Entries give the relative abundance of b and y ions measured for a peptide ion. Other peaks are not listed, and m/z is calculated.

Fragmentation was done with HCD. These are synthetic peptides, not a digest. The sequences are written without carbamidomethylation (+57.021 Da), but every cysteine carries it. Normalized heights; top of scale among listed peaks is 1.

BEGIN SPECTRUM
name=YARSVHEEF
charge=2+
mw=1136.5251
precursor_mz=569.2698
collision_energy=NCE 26
n|m/z (Th)|Relative|Ion
1|166.0863|0.09|y1
2|295.1288|0.04|y2
3|357.6877|0.12|b6++
4|391.2088|0.01|b3
5|422.2090|0.37|b7++
6|424.1714|0.04|y3
7|486.7303|1.00|b8++
8|487.7382|0.02|y8++
9|561.2303|0.07|y4
10|577.3093|0.10|b5
11|714.3682|0.26|b6
12|843.4108|0.15|b7
13|972.4534|0.01|b8
END SPECTRUM

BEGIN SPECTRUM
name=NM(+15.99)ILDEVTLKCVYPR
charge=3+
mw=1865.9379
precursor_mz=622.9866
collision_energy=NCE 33
n|m/z (Th)|Relative|Ion
1|175.1190|0.10|y1
2|262.0856|0.80|b2
3|272.1717|0.22|y2
4|347.6707|0.04|y5++
5|375.1697|0.14|b3
6|411.7182|0.15|y6++
7|435.2350|0.23|y3
8|468.2602|0.08|y7++
9|518.7841|0.19|y8++
10|534.3035|0.18|y4
11|568.3182|0.17|y9++
12|632.8395|0.25|y10++
13|690.3530|0.59|y11++
14|694.3341|0.76|y5
15|746.8951|1.00|y12++
16|803.4371|0.55|y13++
17|822.4291|0.46|y6
18|935.5131|0.28|y7
19|1036.5608|0.49|y8
20|1135.6293|0.10|y9
21|1264.6719|0.05|y10
22|1379.6987|0.11|y11
END SPECTRUM

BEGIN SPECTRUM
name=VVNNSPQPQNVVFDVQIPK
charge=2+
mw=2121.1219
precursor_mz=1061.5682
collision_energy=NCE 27
n|m/z (Th)|Relative|Ion
1|147.1128|0.04|y1
2|199.1441|0.07|b2
3|244.1656|1.00|y2
4|313.1870|0.12|b3
5|357.2496|0.18|y3
6|427.2299|0.09|b4
7|485.3082|0.15|y4
8|514.2620|0.60|b5
9|584.3766|0.14|y5
10|611.3148|0.05|b6
11|692.3852|0.19|y12++
12|699.4036|0.13|y6
13|739.3734|0.24|b7
14|756.4145|0.01|y13++
15|804.9409|0.49|y14++
16|836.4261|0.01|b8
17|846.4720|0.24|y7
18|848.4568|0.13|y15++
19|905.4783|0.03|y16++
20|945.5404|0.21|y8
21|962.4998|0.06|y17++
22|964.4847|0.04|b9
23|1012.0340|0.01|y18++
24|1044.6088|0.09|y9
25|1078.5276|0.04|b10
26|1158.6517|0.09|y10
27|1177.5961|0.06|b11
28|1276.6644|0.06|b12
29|1286.7103|0.01|y11
30|1383.7631|0.71|y12
31|1423.7328|0.02|b13
32|1511.8217|0.03|y13
33|1538.7598|0.01|b14
34|1608.8744|0.51|y14
35|1637.8282|0.02|b15
36|1695.9065|0.05|y15
37|1765.8867|0.01|b16
38|1809.9493|0.01|y16
39|1878.9708|0.04|b17
END SPECTRUM

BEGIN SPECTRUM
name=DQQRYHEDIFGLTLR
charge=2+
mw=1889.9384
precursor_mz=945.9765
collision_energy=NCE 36
n|m/z (Th)|Relative|Ion
1|175.1190|1.00|y1
2|536.7258|0.67|b8++
3|593.2678|0.39|b9++
4|695.3127|0.57|b11++
5|706.4246|0.16|y6
6|819.5087|0.86|y7
7|828.3748|0.11|b6
8|888.4630|0.77|y14++
9|934.5356|0.17|y8
10|957.4173|0.37|b7
11|1072.4442|0.80|b8
12|1185.5283|0.12|b9
13|1200.6372|0.15|y10
14|1363.7004|0.13|y11
END SPECTRUM

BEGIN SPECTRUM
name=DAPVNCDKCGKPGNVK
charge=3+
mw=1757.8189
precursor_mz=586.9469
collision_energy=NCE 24
n|m/z (Th)|Relative|Ion
1|147.1128|0.02|y1
2|187.0713|0.17|b2
3|284.1241|0.06|b3
4|383.1925|0.02|b4
5|430.2263|0.01|y8++
6|494.2738|0.10|y9++
7|497.2354|0.01|b5
8|514.2984|0.12|y5
9|551.7873|0.01|y10++
10|623.2712|0.02|b11++
11|631.8026|0.05|y11++
12|642.3933|0.01|y6
13|688.8241|0.30|y12++
14|699.4148|0.01|y7
15|738.3583|0.17|y13++
16|772.2930|0.01|b7
17|786.8847|1.00|y14++
18|806.8640|0.02|b15++
19|859.4454|0.01|y8
20|1117.4401|0.01|b10
END SPECTRUM

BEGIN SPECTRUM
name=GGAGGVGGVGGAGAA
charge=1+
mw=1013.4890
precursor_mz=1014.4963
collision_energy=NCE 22
n|m/z (Th)|Relative|Ion
1|399.1987|0.16|b6
2|403.1936|0.08|y6
3|456.2201|0.10|b7
4|502.2620|0.17|y7
5|513.2416|0.08|b8
6|559.2834|0.26|y8
7|612.3100|0.86|b9
8|616.3049|0.92|y9
9|669.3315|0.26|b10
10|715.3734|0.13|y10
11|726.3529|0.19|b11
12|772.3948|0.15|y11
13|797.3900|0.74|b12
14|829.4163|0.27|y12
15|854.4115|0.29|b13
16|900.4534|0.13|y13
17|925.4486|1.00|b14
END SPECTRUM

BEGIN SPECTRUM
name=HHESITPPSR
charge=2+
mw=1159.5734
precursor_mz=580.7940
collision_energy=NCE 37
n|m/z (Th)|Relative|Ion
1|175.1190|0.10|y1
2|275.1251|0.55|b2
3|404.1677|0.04|b3
4|456.2565|0.28|y4
5|512.2645|0.40|y9++
6|557.3042|0.13|y5
7|670.3882|0.10|y6
8|705.3315|0.03|b6
9|757.4203|0.70|y7
10|886.4629|1.00|y8
11|1023.5218|0.22|y9
END SPECTRUM

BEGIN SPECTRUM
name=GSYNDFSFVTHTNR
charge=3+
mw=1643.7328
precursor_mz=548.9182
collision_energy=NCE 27
n|m/z (Th)|Relative|Ion
1|145.0608|0.13|b2
2|175.1190|0.02|y1
3|264.1379|0.03|y4++
4|289.1619|0.03|y2
5|308.1241|0.02|b3
6|314.6617|0.07|y5++
7|364.1959|0.06|y6++
8|390.2096|0.09|y3
9|422.1670|0.02|b4
10|437.7301|0.14|y7++
11|481.2462|0.42|y8++
12|527.2685|0.16|y4
13|554.7803|0.50|y9++
14|612.2938|0.64|y10++
15|628.3162|0.30|y5
16|669.3153|1.00|y11++
17|727.3846|0.16|y6
18|750.8469|0.37|y12++
19|874.4530|0.08|y7
20|961.4850|0.12|y8
21|1108.5535|0.03|y9
22|1223.5803|0.01|y10
END SPECTRUM

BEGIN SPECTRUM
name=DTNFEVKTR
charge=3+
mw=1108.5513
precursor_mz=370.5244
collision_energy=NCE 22
n|m/z (Th)|Relative|Ion
1|175.1190|0.03|y1
2|202.6344|0.04|y3++
3|217.0819|0.13|b2
4|252.1686|0.16|y4++
5|276.1666|0.08|y2
6|316.6899|0.05|y5++
7|331.1248|0.01|b3
8|390.2242|0.37|y6++
9|404.2616|0.08|y3
10|447.2456|1.00|y7++
11|478.1932|0.01|b4
12|497.7694|0.18|y8++
13|503.3300|0.08|y4
14|632.3726|0.12|y5
15|779.4410|0.02|y6
END SPECTRUM